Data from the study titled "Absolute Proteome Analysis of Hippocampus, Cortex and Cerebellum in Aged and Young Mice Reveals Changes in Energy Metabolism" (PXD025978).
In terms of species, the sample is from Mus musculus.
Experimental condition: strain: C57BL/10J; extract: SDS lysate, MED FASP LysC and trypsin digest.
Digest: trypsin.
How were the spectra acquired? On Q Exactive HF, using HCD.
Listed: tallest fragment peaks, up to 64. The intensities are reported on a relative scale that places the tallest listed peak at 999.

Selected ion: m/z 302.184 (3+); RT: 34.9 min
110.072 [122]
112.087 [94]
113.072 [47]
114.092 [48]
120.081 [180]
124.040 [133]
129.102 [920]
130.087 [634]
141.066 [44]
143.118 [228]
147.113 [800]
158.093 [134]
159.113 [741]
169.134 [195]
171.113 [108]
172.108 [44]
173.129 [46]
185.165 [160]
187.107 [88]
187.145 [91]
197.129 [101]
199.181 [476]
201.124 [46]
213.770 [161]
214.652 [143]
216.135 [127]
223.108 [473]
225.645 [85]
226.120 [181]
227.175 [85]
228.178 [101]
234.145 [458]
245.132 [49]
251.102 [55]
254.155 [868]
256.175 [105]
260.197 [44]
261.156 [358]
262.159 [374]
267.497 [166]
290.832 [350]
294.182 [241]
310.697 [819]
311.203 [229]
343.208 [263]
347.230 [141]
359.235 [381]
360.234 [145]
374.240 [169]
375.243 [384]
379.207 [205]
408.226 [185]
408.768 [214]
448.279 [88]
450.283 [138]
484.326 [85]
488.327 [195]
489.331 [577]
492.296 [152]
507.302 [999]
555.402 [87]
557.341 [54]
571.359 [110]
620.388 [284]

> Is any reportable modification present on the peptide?
No, none to report.

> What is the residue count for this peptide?
8 residues long.

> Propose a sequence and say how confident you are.
1) NAVLGFRK | 98%

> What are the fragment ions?
imm R-NH3 112.09 | imm F 120.08 | y1-H2O 129.10 | y1-NH3 130.09 | y1 147.11 | a2 158.09 | y3++ 225.65 | y4++ 254.16 | y5++ 310.70 | y6++ 360.23 | y3 450.28 | y4 507.30 | y5 620.39

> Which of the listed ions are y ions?
y1, y3, y4, y5 and y6.

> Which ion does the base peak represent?
m/z 507.302: y4, the last 4 residues (GFRK), charge 1+.

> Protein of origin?
D-amino-acid oxidase (Dao, P18894), residues 108 to 115.